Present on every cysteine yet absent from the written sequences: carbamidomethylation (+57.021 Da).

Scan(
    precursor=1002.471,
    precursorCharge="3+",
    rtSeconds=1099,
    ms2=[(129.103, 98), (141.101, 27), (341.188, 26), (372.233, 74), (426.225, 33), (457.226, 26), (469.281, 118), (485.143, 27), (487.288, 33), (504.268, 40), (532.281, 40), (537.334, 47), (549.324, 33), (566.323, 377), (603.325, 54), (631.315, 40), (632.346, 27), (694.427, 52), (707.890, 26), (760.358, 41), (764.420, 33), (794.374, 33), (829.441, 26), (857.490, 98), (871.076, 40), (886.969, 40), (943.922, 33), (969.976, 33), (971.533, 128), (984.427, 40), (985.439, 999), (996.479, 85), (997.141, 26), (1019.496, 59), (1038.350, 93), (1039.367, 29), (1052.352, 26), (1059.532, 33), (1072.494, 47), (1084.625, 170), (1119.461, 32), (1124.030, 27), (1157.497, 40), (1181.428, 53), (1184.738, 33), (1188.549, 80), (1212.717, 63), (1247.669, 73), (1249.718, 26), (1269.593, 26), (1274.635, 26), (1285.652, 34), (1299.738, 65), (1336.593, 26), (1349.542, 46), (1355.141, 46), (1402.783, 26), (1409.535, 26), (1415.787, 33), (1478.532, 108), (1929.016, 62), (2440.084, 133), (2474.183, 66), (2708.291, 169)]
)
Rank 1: APEPHVEEDDDDELDSKLNYKPPPQK
Estimated confidence: almost certain
Formula: C130H197N33O49
Calculated mass: 3004.3938 Da
Explained intensity: 43%
Bonds covered: 15 of 25
Species: Homo sapiens
Explained peaks: y4 at 469.28, y5 at 566.32, y6 at 694.43, y7 at 857.49, y8 at 971.53, y9 at 1084.63, y10 at 1212.72, y11 at 1299.74, y12++ at 707.89, y13++ at 764.42, y21 at 2474.18, y23 at 2708.29, b6 at 631.32, b7 at 760.36, b10 at 1119.46, b13 at 1478.53, b21 at 2440.08, y1-H2O at 129.10, a2 at 141.10, a6 at 603.33, precursor-H2O+++ at 996.48

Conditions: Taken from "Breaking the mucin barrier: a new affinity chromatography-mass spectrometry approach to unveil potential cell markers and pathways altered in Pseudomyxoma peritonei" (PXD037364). Species in the dataset: Homo sapiens and Trypanosoma cruzi cruzi. Cleaved with trypsin. Acquisition instrument: TripleTOF 6600.